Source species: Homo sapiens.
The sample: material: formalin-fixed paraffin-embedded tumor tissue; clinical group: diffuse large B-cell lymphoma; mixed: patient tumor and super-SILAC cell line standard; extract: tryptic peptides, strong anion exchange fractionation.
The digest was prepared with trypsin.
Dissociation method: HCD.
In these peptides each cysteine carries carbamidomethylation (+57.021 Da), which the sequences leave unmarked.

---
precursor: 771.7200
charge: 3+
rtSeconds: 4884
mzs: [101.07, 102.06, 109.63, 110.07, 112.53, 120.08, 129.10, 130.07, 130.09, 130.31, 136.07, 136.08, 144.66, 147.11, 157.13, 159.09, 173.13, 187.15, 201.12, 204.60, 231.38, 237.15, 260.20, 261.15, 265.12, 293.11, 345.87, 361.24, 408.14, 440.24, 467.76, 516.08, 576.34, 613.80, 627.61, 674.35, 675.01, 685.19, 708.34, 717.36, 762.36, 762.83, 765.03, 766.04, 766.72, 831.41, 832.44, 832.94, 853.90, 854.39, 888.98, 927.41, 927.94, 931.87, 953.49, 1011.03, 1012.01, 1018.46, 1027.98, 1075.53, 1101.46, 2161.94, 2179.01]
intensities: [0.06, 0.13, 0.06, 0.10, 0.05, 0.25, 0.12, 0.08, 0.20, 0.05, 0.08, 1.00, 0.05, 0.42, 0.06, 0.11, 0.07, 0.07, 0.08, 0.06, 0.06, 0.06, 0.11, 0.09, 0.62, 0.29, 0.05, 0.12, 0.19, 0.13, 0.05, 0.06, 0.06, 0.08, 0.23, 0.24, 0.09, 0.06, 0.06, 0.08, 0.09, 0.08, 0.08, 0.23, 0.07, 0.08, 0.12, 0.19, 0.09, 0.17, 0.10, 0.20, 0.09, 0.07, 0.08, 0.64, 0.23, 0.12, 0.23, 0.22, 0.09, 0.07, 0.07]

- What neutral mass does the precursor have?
  2312.138 Da [(m/z − 1.00728) × 3].

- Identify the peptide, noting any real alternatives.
  YEDEINKRTNAENEFVTIK
Conf.: 0.99

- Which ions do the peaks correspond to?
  {"102.06": "imm. E", "120.08": "imm. F", "129.10": "y1-H2O", "130.09": "y1-NH3", "136.08": "imm. Y", "147.11": "y1", "201.12": "int(VT)", "260.20": "y2", "265.12": "a2", "293.11": "b2", "361.24": "y3", "408.14": "b3", "674.35": "y17+++", "717.36": "y18+++", "766.04": "parent-NH3+++", "832.44": "y14++", "832.94": "y14++ M+1", "888.98": "y15++", "927.41": "b15++", "1011.03": "y17++", "1018.46": "b17-H2O++", "1075.53": "y18++"}